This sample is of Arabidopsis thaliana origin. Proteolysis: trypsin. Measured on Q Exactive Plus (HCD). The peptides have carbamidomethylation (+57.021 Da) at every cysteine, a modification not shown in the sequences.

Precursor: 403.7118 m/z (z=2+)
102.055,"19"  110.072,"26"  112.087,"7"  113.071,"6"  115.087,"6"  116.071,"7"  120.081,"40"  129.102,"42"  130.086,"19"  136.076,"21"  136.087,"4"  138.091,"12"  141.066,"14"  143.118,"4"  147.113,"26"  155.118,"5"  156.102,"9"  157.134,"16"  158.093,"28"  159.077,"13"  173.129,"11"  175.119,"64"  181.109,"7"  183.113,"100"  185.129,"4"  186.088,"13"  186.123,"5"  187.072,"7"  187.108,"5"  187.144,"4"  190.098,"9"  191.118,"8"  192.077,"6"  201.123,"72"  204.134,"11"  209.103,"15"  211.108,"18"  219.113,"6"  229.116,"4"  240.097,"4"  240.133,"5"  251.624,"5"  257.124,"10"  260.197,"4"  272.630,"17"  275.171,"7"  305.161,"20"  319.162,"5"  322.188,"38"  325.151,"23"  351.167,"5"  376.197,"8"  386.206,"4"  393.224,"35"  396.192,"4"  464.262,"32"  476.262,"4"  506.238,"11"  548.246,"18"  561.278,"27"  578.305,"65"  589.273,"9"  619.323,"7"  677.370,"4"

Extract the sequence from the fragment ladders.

The precursor at m/z 403.7118, charge 2+, has a neutral mass of 805.409 Da.

y ladder from the C-terminus, baseline water + proton = 19.018:
y1 175.119: +156.101 = R
y2 322.188: +147.069 = F
y3 393.224: +71.036 = A
y4 464.262: +71.038 = A
y5 578.305: +114.043 = N
y6 677.370: +99.065 = V
Spacing between the final y ion and MH+: 129.05 = E

With a calculated mass of 805.408 Da, EVNAAFR is the matched peptide.

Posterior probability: 0.99
Ions assigned: {"a(2)": 201.123, "y(5)": 578.305, "y(1)": 175.119, "imm. F": 120.081, "y(2)": 322.188, "y(3)": 393.224, "y(4)": 464.262, "y(1)-NH3": 158.093, "y(5)-NH3": 561.278, "b(3)-H2O": 325.151, "y(2)-NH3": 305.161, "a(1)": 102.055, "b(2)-H2O": 211.108, "internal-NA": 186.088, "internal-NAA": 257.124, "y(3)-NH3": 376.197, "internal-AF-CO": 191.118, "imm. R-NH3": 112.087, "internal-AF": 219.113, "b(2)": 229.116, "b(4)-H2O": 396.192, "y(6)": 677.370}